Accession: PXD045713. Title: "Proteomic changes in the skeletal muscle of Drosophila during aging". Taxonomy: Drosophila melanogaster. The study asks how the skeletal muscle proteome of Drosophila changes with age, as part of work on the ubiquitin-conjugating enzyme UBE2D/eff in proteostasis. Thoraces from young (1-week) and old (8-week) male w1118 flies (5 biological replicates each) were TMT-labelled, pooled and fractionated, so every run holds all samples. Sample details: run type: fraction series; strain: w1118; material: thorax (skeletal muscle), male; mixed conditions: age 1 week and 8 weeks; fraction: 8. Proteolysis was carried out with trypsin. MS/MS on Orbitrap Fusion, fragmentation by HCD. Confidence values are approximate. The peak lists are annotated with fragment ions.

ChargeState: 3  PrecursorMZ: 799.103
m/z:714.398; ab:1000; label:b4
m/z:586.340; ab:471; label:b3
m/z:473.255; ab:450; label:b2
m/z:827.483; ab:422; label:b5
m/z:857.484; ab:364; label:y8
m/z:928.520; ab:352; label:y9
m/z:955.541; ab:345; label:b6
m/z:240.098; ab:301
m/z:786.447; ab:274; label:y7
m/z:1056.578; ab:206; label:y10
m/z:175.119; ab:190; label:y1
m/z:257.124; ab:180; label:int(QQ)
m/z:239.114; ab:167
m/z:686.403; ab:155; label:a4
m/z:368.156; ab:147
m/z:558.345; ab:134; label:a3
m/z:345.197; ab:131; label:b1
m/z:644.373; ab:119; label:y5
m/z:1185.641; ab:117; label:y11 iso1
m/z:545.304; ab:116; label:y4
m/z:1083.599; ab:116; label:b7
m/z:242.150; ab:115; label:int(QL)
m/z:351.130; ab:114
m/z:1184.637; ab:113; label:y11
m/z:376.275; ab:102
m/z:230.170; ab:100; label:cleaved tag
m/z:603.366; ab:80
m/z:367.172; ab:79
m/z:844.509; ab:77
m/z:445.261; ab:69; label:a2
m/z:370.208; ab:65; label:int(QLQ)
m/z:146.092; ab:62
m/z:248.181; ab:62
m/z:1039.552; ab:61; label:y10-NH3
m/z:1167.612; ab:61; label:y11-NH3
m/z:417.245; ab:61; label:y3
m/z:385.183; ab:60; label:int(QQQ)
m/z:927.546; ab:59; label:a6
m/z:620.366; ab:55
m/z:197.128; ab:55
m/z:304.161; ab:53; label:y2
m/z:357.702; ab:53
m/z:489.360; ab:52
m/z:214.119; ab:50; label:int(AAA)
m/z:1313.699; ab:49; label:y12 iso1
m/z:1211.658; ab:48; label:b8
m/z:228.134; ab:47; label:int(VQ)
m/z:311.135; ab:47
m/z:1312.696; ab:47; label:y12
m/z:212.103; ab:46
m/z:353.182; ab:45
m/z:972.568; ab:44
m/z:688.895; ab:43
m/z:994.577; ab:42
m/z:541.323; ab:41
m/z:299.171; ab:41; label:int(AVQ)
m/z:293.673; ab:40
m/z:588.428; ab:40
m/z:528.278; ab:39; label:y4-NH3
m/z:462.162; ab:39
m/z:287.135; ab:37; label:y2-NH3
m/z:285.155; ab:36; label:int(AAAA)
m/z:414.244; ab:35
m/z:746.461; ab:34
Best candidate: [TMT6plex]-DQLQLQQQQQAAAAVQIER, 99%
Chemical formula: C98[13C]4H172N31[15N]O34; Theoretical neutral mass: 2394.2818 Da; Explained intensity: 77%; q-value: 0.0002; Stretches of unproven order: none